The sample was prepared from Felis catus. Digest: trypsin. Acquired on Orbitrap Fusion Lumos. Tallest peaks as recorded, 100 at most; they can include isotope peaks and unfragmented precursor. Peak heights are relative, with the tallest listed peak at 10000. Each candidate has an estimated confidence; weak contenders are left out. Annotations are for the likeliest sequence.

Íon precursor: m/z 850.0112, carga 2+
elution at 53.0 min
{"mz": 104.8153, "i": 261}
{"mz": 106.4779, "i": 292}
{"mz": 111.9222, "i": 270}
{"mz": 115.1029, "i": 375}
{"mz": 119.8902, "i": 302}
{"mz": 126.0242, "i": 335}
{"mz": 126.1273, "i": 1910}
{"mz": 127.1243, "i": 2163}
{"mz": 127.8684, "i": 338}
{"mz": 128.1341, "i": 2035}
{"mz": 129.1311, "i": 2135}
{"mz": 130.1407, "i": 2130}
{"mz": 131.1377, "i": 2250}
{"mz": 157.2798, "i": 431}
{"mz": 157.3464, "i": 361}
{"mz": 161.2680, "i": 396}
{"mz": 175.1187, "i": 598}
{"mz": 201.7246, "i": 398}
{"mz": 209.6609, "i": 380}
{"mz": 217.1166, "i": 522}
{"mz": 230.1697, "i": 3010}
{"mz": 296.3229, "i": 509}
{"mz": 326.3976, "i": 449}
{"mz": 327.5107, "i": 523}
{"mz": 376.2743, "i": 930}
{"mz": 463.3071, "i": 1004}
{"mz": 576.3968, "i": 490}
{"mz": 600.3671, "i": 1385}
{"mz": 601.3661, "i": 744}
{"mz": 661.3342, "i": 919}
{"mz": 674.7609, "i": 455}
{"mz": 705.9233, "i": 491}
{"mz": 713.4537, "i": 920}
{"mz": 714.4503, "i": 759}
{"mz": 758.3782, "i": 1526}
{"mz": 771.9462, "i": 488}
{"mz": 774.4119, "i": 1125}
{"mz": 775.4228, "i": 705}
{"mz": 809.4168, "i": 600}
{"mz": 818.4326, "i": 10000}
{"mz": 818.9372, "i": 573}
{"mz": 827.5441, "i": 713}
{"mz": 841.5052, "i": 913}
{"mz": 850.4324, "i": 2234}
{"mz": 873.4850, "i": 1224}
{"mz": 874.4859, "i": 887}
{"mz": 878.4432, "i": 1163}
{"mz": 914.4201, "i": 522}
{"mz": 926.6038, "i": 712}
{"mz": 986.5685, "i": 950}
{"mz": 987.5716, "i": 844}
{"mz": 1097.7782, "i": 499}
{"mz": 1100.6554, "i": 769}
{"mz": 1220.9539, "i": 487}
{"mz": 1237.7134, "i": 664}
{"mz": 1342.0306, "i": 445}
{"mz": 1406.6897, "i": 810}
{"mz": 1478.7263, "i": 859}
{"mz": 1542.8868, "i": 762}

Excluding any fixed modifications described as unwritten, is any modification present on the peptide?
Yes, list a TMT 6/10/11-plex tag on the N-terminus and a TMT 6/10/11-plex tag on K11.

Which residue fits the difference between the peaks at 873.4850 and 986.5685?
Gap of 113.0835 observed, consistent with residue mass 113.0841 for leucine or isoleucine (L/I).

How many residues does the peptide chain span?
The peptide is 11 residues long.

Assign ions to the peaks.
230.1697 [cleaved tag], 131.1377 [reporter], 127.1243 [reporter], 129.1311 [reporter], 130.1407 [reporter], 128.1341 [reporter], 126.1273 [reporter], 600.3671 [y3], 873.4850 [b6], 774.4119 [b5], 463.3071 [y2], 986.5685 [b7], 376.2743 [y1], 713.4537 [y4], 661.3342 [b4], 874.4859 [b6+i], 987.5716 [b7+i], 601.3661 [y3+i]

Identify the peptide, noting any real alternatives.
(+229.16)-ESTNIVIIHSK(+229.16)
Estimated confidence: secure, 99%

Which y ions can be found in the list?
y1, y2, y3 and y4.

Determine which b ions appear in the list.
b4, b5, b6 and b7.

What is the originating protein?
Aminopeptidase N (ANPEP, P79171), residues 113 to 123.